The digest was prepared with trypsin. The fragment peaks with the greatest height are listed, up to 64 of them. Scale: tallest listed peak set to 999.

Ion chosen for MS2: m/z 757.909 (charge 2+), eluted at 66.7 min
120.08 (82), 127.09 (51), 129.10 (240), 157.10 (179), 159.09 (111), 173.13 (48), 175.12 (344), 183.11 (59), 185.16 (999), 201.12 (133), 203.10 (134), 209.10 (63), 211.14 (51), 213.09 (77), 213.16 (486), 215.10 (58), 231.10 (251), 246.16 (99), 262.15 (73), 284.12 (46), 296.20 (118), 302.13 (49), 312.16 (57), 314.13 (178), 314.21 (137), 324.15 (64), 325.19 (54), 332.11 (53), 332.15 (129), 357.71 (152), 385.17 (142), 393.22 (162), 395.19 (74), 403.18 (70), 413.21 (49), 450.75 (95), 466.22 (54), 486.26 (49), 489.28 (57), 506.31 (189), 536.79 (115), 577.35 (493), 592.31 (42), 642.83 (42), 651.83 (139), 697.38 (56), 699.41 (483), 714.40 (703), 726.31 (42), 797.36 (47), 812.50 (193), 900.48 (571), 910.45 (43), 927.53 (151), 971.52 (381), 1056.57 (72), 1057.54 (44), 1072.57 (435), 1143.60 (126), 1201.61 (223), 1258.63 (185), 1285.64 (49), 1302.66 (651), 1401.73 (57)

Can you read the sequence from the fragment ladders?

For precursor m/z 757.909 and charge 2+: neutral mass 1513.803 Da.

y ladder from the C-terminus, baseline water + proton = 19.018:
y1 175.12: +156.10 = R
y2 246.16: +71.04 = A
y3 393.22: +147.06 = F
y4 506.31: +113.09 = L/I
y5 577.35: +71.04 = A
y6 714.40: +137.05 = H
y7 900.48: +186.08 = W
y8 971.52: +71.04 = A
y9 1072.57: +101.05 = T
y10 1201.61: +129.04 = E
y11 1302.66: +101.05 = T
y12 1401.73: +99.07 = V
Delta mass, final y ion to intact peptide (MH+): 113.08 = L/I

The b ions, taken from the N-terminus, build up from a proton (1.007):
b2 213.16: +212.15 = perhaps L/I + V (order unknown)
b3 314.21: +101.05 = T

Record: peptide IVTETAWHALFAR, matched; mass 1513.804 Da, calculated. Telling L from I takes more than these masses.

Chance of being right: 99%
Peak identities: a2+ (185.16); y6+ (714.40); y11+ (1302.66); y7+ (900.48); y5+ (577.35); b2+ (213.16); y9+ (1072.57); y8+ (971.52); y1+ (175.12); TE internal (231.10); y10+ (1201.61); y4+ (506.31); TET-H2O internal (314.13); y3+ (393.22); y6++ (357.71); y11++ (651.83); b3+ (314.21); TE-CO internal (203.10); VT internal (201.12); TET internal (332.15); b3-H2O+ (296.20); y9++ (536.79); Imm-W (159.09); y2+ (246.16); y7++ (450.75); Imm-F (120.08); TE-H2O internal (213.09); TETA internal (403.18); WH internal (324.15); HA internal (209.10); VT-H2O internal (183.11); y4-NH3+ (489.28); y12+ (1401.73); y6-NH3+ (697.38); ETA internal (302.13); y8++ (486.26); y11-NH3+ (1285.64); VT-CO internal (173.13); ETA-H2O internal (284.12); y11-H2O++ (642.83); y10-H2O++ (592.31)